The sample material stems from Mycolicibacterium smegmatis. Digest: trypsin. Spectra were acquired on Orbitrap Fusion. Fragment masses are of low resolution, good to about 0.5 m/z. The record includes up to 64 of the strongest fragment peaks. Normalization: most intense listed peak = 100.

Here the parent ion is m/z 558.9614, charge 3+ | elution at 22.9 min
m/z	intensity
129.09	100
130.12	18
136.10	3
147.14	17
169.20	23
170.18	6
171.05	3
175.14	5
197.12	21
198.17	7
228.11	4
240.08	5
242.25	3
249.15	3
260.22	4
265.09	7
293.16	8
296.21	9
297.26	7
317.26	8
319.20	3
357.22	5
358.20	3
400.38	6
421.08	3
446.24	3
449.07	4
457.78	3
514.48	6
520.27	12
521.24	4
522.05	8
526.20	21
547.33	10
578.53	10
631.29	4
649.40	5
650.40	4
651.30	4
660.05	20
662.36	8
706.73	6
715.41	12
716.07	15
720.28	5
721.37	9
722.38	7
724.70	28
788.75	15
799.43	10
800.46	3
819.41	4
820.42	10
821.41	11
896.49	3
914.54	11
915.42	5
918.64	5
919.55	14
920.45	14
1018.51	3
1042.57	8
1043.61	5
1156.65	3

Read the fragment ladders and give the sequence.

Precursor at m/z 558.9614 and 3+, hence neutral mass 1673.862 Da.

y ladder, read from the C-terminal end, beginning with water plus a proton (19.018):
y1 147.14: +128.12 = K/Q
y2 260.22: +113.08 = L/I
y3 317.26: +57.04 = G
y4 446.24: +128.98 = E
y5 547.33: +101.09 = T
y6 662.36: +115.03 = D
y7 799.43: +137.07 = H
y8 914.54: +115.11 = D
y9 1042.57: +128.03 = K/Q
From the last y ion to the intact peptide (MH+): 632.30 = an open gap

b series, read from the N-terminus, starting from a proton (1.007):
b2 228.11: +227.10 = possibly A + R, or K/Q + V, or L/I + N
b3 357.22: +129.11 = E
b4 520.27: +163.05 = Y

Joining the ladders at b 520.27 and y 1042.57: 113.04 = L/I

The steps fix [gap 227.10]EYL(K/Q)DHDTEGL(K/Q), where a mass stands for residues that they leave open. L stands for leucine or isoleucine, which have the same mass.

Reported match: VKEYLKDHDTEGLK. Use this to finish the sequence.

227.10 = VK (calculated 227.163)
Whole peptide: calculated 1673.862 Da, measured 1673.862.

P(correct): 99%
Peak annotations: 147.14 (y1), 260.22 (y2), 317.26 (y3), 446.24 (y4), 547.33 (y5), 662.36 (y6), 799.43 (y7), 400.38 (y7²⁺), 914.54 (y8), 457.78 (y8²⁺), 1042.57 (y9), 522.05 (y9²⁺), 578.53 (y10²⁺), 660.05 (y11²⁺), 724.70 (y12²⁺), 788.75 (y13²⁺), 526.20 (y13³⁺), 228.11 (b2), 357.22 (b3), 520.27 (b4), 293.16 (b7³⁺), 129.09 (y1-H2O), 242.25 (y2-H2O), 715.41 (y12-H2O²⁺), 136.10 (Imm-Y), 521.24 (b4 isotope), 800.46 (y7 isotope), 915.42 (y8 isotope), 1043.61 (y9 isotope)